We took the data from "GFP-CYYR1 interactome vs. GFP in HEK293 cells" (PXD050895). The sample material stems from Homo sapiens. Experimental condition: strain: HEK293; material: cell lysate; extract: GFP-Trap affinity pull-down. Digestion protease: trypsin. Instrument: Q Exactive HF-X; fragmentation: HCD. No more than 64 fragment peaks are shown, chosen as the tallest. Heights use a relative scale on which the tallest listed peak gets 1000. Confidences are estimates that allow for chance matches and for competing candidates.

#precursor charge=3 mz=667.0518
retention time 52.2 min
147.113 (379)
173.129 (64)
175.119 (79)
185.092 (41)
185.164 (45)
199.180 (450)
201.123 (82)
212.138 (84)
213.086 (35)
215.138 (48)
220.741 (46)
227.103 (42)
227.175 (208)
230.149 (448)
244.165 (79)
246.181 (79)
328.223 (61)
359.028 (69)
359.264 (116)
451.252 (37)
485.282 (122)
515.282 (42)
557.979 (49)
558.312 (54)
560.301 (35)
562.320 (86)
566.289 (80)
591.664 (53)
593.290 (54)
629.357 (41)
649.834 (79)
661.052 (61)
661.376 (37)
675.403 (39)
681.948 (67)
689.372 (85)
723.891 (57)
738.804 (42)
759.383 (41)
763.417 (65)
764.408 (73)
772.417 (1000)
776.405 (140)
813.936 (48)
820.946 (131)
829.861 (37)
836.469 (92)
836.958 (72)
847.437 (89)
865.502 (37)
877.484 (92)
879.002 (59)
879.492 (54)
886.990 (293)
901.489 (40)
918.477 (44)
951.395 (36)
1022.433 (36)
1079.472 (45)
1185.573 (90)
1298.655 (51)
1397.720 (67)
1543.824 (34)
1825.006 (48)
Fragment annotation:
147.113 y1
246.181 y2
359.264 y3
723.891 y13^2+
1543.824 y14
772.417 y14^2+
836.469 y15^2+
557.979 y15^3+
886.990 y16^2+
591.664 y16^3+
629.357 y17^3+
227.175 b2
328.223 b3
820.946 b15^2+
877.484 b16^2+
763.417 y14-H2O^2+
562.320 b11-H2O^2+
199.180 a2
661.052 prec-H2O^3+
661.376 prec-NH3^3+
185.092 PS internal
212.138 TK-H2O internal
215.138 IT internal
230.149 TK internal
558.312 y15^3+ iso1
Top candidate: LITKPSEGTTLRVEDLVK (0.90)
Modified residues: none
Formula: C88H155N23O29
Precursor mass error: -1.3 ppm
Explained intensity: 64%
Cleavages seen: 8 of 17
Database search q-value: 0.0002